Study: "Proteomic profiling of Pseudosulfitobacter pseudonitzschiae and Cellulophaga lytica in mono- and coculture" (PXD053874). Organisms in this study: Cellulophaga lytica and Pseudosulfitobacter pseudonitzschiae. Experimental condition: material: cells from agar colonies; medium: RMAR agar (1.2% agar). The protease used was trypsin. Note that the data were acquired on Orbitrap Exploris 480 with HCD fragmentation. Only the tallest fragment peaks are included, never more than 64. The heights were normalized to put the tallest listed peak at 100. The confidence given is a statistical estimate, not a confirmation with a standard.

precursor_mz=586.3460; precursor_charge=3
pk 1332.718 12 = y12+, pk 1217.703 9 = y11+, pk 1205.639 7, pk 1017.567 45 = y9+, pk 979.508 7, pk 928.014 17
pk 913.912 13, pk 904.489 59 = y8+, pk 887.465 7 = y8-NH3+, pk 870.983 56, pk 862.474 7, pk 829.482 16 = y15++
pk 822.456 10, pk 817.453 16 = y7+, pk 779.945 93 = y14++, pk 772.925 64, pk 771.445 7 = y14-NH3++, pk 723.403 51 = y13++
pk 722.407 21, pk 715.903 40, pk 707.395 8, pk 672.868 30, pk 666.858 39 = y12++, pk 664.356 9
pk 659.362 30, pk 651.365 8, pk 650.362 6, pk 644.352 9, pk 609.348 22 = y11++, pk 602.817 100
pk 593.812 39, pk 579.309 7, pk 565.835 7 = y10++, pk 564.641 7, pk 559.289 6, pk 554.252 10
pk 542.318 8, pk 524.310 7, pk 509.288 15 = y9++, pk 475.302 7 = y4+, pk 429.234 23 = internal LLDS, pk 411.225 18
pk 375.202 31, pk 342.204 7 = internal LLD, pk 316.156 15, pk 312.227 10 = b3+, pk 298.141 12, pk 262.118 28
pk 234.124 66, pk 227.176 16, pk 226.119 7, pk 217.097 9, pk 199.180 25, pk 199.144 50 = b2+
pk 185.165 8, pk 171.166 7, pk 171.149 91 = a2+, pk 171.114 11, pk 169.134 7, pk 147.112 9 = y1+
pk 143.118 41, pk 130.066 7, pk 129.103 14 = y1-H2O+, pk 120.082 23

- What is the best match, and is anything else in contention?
  VVLLDSIISNIDRTAK (very high)

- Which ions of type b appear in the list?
  b2 and b3.

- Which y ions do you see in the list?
  y1, y4, y7, y8, y9, y10, y11, y12, y13, y14 and y15.